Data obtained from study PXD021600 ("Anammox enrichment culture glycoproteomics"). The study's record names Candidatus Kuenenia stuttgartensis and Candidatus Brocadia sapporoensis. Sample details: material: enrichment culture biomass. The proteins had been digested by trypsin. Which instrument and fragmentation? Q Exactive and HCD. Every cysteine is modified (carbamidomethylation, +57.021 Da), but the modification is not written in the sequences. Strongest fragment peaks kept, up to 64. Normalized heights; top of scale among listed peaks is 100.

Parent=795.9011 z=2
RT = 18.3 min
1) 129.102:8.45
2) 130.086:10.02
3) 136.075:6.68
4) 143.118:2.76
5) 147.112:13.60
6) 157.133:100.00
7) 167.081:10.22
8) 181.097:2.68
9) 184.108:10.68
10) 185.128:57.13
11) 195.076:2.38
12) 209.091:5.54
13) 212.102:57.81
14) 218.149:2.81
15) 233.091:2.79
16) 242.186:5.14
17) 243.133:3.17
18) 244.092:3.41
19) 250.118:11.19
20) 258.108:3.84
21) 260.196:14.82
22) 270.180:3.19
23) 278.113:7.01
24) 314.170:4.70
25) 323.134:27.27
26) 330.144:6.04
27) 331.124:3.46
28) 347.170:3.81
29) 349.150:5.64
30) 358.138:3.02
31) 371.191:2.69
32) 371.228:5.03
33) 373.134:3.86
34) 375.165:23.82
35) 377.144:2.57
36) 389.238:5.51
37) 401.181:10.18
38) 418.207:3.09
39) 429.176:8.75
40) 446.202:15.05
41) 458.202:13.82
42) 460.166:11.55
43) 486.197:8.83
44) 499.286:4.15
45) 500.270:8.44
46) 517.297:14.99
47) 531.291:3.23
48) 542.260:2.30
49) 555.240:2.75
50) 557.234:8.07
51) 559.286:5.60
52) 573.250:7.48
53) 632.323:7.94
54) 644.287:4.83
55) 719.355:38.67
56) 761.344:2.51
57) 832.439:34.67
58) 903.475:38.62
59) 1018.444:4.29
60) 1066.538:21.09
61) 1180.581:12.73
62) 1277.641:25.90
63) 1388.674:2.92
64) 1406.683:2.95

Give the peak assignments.
  157.13 a2
  212.10 int(PN)
  185.13 b2
  719.36 y6
  903.48 y8
  832.44 y7
  1277.64 y11
  375.17 int(PNY)
  1066.54 y9
  446.20 int(PNYA)
  517.30 y4
  260.20 y2
  147.11 y1
  1180.58 y10
  460.17 int(SDQE)
  250.12 int(NY-CO)
  184.11 int(PN-CO)
  130.09 y1-NH3
  129.10 y1-H2O
  500.27 y4-NH3
  632.32 y5
  278.11 int(NY)
  136.08 Y immonium
  349.15 int(NYA)
  559.29 int(PNYAL)
  389.24 y3
  242.19 y2-H2O
  371.23 y3-H2O
  314.17 b3
  499.29 y4-H2O
  373.13 int(DQE)
  258.11 int(QE)
  331.12 int(SDQ)
  244.09 int(DQ)
  243.13 int(IE)
  1406.68 y12
  1388.67 y12-H2O
  371.19 int(QEI)

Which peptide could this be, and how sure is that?
AIEPNYALSDQEIK (confidence 99%)